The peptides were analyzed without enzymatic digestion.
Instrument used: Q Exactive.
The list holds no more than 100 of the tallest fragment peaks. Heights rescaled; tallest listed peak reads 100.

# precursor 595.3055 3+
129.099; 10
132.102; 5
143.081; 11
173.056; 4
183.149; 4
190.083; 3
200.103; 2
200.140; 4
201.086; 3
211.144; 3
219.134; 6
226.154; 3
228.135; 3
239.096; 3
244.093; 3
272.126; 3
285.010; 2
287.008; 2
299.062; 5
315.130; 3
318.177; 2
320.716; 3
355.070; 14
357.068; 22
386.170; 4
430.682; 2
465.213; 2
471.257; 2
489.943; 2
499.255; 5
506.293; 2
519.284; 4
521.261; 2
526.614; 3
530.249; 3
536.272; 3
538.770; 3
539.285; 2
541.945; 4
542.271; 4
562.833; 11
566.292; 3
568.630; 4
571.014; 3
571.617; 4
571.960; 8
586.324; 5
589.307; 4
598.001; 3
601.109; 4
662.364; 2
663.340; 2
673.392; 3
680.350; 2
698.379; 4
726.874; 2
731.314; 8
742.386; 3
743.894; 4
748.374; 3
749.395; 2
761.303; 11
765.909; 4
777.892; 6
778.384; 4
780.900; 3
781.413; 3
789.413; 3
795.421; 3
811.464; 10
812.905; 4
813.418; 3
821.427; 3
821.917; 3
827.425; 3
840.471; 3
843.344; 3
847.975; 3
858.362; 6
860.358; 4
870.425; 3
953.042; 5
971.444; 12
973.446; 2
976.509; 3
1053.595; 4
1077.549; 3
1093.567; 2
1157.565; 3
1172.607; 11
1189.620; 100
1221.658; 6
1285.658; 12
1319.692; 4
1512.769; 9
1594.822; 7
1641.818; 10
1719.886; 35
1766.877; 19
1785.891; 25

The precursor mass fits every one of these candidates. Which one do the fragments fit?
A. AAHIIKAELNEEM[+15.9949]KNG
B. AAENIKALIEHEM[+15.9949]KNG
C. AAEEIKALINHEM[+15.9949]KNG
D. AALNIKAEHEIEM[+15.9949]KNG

B, i.e. AAENIKALIEHEM[+15.9949]KNG.

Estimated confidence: firm, 99%
Peak annotations: b2 (143.081), y2-NH3 (173.056), y2 (190.083), b3 (272.126), internal AEN (315.130), y3 (318.177), b4 (386.170), y7^2 (430.682), y4 (465.213), a5 (471.257), b5 (499.255), precursor-H2O^3 (589.307), b7 (698.379), y6 (731.314), y13-NH3^2 (748.374), b14-NH3^2 (789.413), b8 (811.464), y14-NH3^2 (812.905), y14^2 (821.427), y7-NH3 (843.344), y7 (860.358), y8 (973.446), b10 (1053.595), y10-CH4SO (1093.567), y10 (1157.565), y11-CH4SO (1221.658), y11 (1285.658), b12 (1319.692), y13 (1512.769), b14 (1594.822), y14 (1641.818)